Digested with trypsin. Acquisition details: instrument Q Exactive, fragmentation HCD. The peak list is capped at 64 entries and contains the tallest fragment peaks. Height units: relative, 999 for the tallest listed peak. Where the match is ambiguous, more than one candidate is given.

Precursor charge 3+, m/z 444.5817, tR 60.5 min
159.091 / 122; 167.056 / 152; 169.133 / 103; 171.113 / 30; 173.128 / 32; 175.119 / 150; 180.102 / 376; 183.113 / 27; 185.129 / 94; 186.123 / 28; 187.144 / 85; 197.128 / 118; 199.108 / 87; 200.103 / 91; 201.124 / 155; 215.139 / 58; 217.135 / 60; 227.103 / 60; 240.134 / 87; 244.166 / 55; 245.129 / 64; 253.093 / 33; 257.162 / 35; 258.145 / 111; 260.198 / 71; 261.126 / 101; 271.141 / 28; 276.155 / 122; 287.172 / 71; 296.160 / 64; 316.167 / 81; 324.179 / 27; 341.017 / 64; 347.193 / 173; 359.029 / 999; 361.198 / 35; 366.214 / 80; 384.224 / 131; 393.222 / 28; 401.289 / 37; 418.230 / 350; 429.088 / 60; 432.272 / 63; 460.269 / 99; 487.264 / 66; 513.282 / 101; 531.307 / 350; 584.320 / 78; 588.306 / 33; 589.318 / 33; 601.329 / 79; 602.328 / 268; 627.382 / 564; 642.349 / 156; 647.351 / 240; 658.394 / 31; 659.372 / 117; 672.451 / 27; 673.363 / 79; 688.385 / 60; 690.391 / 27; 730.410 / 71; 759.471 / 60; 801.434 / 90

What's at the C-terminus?
The residue is lysine (K).

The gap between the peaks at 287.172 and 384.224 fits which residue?
The spacing comes out at 97.052. That corresponds to proline (P), residue mass 97.053.

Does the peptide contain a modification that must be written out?
The answer is no.

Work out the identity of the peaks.
276.155 (y2 +EK); 347.193 (y3 +A); 418.230 (y4 +A); 659.372 (y6 +QI); 730.410 (y7 +A); 186.123 (b2 +KG); 287.172 (b3 +T); 384.224 (b4 +P); 602.328 (b6 +FA); 673.363 (b7 +A); 258.145 (y2-H2O); 642.349 (y6-NH3); 366.214 (b4-H2O); 513.282 (b5-H2O); 584.320 (b6-H2O); 271.141 (int AAQ); 316.167 (int PFA)

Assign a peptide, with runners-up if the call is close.
KGTPFAAQIAAEK
Estimated confidence: firm
Also possible: none found

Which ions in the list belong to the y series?
y2, y3, y4, y6 and y7.